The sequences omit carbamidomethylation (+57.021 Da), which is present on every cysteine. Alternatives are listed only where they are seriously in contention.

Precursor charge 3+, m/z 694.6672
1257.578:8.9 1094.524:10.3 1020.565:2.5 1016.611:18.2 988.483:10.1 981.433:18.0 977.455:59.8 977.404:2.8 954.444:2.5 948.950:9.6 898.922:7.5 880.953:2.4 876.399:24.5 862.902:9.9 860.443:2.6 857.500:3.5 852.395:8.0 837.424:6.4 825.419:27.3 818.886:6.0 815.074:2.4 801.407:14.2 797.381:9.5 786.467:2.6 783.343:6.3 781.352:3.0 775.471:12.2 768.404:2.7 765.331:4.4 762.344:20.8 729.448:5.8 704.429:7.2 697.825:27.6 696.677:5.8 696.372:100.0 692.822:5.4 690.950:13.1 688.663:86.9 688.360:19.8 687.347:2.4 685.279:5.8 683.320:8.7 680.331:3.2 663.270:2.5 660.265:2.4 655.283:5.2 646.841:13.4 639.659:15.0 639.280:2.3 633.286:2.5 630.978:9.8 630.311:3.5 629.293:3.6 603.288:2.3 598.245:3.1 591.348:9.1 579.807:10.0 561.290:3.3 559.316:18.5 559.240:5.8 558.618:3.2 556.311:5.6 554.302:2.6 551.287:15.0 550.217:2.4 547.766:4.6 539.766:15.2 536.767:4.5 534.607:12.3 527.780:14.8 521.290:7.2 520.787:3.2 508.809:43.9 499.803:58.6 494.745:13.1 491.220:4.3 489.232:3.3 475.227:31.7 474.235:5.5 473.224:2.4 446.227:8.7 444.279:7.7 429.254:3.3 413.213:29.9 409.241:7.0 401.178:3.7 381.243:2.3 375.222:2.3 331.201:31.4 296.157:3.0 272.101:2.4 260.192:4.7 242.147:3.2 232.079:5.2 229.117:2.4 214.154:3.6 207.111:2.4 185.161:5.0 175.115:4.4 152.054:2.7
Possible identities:
* KGTAMEYAELYHEIDGVR | very strong, 99%
Mass error: -4.3 ppm | Share of listed intensity explained: 41% | Bond coverage: 14 of 17 | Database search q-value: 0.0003 | Protein match: Head-tail connector protein (gp30, A9J7B4) | Position in protein: 208-225 | Species: Pseudomonas phage | Measured neutral mass: 2080.980 Da | Stretches of unproven order: T3-A4, E6-Y7, G16-V17
Fragment annotation: 559.316 -> y(5) | 688.360 -> y(6) | 825.419 -> y(7) | 413.213 -> y(7)(2+) | 988.483 -> y(8) | 494.745 -> y(8)(2+) | 551.287 -> y(9)(2+) | 797.381 -> y(13)(2+) | 862.902 -> y(14)(2+) | 948.950 -> y(16)(2+) | 977.455 -> y(17)(2+) | 781.352 -> b(7) | 852.395 -> b(8) | 981.433 -> b(9) | 491.220 -> b(9)(2+) | 1094.524 -> b(10) | 547.766 -> b(10)(2+) | 1257.578 -> b(11) | 629.293 -> b(11)(2+) | 697.825 -> b(12)(2+) | 762.344 -> b(13)(2+) | 818.886 -> b(14)(2+) | 876.399 -> b(15)(2+) | 954.444 -> b(17)(2+) | 688.663 -> parent-H2O(3+) | 229.117 -> ID internal

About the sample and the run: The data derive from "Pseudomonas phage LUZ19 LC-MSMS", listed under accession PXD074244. Sample from Pseudomonas phage LUZ19. Protease used: trypsin. Acquired on impact II.